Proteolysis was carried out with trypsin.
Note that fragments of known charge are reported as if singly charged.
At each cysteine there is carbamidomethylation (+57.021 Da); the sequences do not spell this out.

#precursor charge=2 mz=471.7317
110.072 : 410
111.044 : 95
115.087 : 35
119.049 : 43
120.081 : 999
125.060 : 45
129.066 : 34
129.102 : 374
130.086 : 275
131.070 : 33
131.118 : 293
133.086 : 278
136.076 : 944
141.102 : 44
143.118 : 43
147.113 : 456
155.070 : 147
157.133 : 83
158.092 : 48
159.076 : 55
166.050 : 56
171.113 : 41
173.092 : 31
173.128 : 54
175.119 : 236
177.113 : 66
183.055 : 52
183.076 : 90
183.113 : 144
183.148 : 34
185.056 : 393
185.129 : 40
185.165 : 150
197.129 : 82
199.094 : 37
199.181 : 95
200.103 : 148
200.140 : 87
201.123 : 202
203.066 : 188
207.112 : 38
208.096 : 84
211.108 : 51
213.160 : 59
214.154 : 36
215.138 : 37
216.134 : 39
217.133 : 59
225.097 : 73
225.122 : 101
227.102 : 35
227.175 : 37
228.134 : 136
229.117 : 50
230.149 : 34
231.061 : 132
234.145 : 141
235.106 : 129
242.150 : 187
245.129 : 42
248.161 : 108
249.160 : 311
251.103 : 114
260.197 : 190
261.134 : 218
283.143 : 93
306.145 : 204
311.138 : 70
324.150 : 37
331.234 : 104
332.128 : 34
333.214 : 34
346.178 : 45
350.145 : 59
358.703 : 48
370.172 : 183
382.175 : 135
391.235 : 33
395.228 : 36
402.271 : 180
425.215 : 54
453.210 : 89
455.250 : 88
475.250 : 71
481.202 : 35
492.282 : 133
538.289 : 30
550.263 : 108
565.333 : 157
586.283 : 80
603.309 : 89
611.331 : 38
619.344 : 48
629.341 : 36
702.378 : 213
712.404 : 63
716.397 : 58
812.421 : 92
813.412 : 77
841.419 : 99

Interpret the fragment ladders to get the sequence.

The 2+ precursor at m/z 471.7317 corresponds to a neutral mass of 941.449 Da.

y ions, from the C-terminus, starting at water plus a proton (19.018):
y1 147.113: +128.095 = K
y2 260.197: +113.084 = L/I
y3 331.234: +71.037 = A
y4 402.271: +71.037 = A
y5 565.333: +163.062 = Y
y6 712.404: +147.071 = F
From the final y ion to the full peptide (MH+): 230.05 = possibly D + D

So far the sequence reads [230.05]FYAALK, with masses in place of the unread parts. Read L as L or I.

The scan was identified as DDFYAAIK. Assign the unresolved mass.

230.05 Da is DD, whose residues add up to 230.054.
Calculated mass 941.449 Da; observed 941.449 Da.

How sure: 99%
Ion assignments: 120.081 = immonium F | 129.102 = y1-18 | 130.086 = y1-17 | 136.076 = immonium Y | 147.113 = y1 | 203.066 = a2 | 231.061 = b2 | 260.197 = y2 | 306.145 = internal YAA | 331.234 = y3 | 382.175 = internal FYA | 402.271 = y4 | 453.210 = internal FYAA | 565.333 = y5 | 712.404 = y6